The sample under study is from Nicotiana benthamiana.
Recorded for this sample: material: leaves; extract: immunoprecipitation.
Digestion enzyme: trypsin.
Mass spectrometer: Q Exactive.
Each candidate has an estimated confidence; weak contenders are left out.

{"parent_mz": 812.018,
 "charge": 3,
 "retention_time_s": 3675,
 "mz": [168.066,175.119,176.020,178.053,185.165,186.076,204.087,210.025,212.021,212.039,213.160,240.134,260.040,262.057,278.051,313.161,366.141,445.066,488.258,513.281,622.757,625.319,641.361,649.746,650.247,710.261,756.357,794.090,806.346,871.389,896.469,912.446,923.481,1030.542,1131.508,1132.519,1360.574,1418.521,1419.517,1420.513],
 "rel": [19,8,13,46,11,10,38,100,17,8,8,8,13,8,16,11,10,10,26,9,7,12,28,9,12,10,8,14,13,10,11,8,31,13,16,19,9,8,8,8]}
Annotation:
  175.12 y1 +R
  488.26 y5
  625.32 y6 +H
  313.16 y6^2
  756.36 y7 +M
  871.39 y8 +D
  622.76 y11^2 +EDE
  513.28 b4
  912.45 b8
  240.13 b2-NH3
  806.35 prec-NH3^3
Ranked matches: {"KQQQAQEAYDEDEDMHGGAQR": "90%"}
Mods: none
Elemental formula: C97H148N32O40S
Calculated monoisotopic mass: 2433.0251 Da
Matched intensity: 19%
Bonds covered: 8 of 20
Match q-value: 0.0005
Residues the ladder does not order: K1-Q4, A5-A8, Y9-D10, E11-E13, G17-Q20